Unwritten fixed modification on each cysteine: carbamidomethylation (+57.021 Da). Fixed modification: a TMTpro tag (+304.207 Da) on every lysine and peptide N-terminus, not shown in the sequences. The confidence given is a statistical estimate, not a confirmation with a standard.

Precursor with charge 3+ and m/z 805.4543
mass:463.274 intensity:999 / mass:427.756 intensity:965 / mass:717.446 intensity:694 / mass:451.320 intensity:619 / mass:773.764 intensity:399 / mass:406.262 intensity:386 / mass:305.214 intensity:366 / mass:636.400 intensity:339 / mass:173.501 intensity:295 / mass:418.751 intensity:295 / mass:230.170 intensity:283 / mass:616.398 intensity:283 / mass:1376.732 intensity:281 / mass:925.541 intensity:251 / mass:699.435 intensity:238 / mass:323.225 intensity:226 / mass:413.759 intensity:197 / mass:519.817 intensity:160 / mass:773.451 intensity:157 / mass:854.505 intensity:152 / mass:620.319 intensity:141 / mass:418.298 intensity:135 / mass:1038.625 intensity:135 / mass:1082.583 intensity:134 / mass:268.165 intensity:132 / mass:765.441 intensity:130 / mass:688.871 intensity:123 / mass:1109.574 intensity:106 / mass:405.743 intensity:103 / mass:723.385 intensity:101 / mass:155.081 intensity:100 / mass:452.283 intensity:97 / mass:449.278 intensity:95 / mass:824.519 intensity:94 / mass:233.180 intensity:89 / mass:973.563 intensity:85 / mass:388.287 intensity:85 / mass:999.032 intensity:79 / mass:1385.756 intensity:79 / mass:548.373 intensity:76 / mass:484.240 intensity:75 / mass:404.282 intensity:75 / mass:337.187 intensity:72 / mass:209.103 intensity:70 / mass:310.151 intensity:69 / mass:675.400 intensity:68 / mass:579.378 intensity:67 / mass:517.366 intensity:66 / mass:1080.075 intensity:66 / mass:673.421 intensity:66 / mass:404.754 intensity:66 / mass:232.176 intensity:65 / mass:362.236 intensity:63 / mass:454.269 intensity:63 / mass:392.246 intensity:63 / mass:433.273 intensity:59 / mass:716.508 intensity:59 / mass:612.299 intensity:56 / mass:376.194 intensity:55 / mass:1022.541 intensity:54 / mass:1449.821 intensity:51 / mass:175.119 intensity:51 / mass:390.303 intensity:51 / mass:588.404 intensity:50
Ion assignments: y1 (451.320) | y2 (579.378) | y3 (636.400) | y4 (765.441) | y6 (1022.541) | y7 (1109.574) | y10 (1376.732) | y10(2+) (688.871) | b1 (406.262) | b3 (616.398) | b4 (717.446) | b5 (854.505) | b5(2+) (427.756) | b6 (925.541) | b6(2+) (463.274) | b7 (1038.625) | b7(2+) (519.817) | b4-H2O (699.435) | b5-H2O(2+) (418.751) | b6-H2O(2+) (454.269) | a3 (588.404) | PG internal (155.081) | HA internal (209.103) | LPG internal (268.165) | THA internal (310.151) | PGLSE internal (484.240) | PGLSEQ internal (612.299) | intact tag (305.214)
Match: TPLTHALPGLSEQEGQK [firm, 99%]
Mods: only the fixed ones | Elemental formula: C94[13C]14H178N24[15N]4O33 | Mass error: -2.1 ppm | Cleavages seen: 12 of 16 | Organism: Rattus norvegicus | Order not fixed by the main ion series: P2-L3, P8-L10, E12-Q13

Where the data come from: Source species: Rattus norvegicus. Conditions of this sample: material: whole brain. The peptides result from digestion with trypsin. Mass spectrometer Orbitrap Fusion, fragmentation HCD.